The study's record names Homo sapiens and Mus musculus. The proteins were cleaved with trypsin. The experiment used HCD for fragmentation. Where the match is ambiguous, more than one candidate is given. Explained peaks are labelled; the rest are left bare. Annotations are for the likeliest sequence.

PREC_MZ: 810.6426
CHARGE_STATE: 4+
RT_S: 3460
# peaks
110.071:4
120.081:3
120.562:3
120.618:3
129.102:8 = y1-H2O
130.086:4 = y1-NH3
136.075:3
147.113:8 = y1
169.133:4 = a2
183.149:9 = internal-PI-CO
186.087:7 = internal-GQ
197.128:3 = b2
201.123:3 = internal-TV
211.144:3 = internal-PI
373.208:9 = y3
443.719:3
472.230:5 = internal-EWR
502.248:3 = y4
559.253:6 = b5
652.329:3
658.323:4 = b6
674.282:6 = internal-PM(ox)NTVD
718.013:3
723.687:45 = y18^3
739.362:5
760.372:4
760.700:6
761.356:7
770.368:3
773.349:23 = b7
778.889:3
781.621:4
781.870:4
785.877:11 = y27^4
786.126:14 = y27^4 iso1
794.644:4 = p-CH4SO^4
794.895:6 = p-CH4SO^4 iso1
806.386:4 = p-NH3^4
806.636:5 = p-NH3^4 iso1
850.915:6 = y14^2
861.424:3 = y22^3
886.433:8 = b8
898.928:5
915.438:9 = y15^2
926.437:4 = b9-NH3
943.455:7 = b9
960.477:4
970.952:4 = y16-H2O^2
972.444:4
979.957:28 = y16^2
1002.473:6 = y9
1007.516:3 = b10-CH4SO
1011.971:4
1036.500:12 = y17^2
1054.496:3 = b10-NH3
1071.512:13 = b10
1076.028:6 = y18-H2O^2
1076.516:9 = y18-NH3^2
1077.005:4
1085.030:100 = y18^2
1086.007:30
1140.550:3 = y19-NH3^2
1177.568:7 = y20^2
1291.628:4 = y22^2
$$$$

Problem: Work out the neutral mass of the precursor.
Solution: 3238.541 Da, where the mass equals 4 times (m/z − 1.00728).

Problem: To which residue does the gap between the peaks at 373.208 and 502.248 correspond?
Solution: A residue mass of 129.043, that of glutamate (E), matches the observed gap of 129.040.

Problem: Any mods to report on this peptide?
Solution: Yes. Reportable: oxidation on M3.

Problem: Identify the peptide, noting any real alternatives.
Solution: VPM(ox)NTVDLGQPIEEWRDLQGGEKEEPEK (fairly confident, 95%)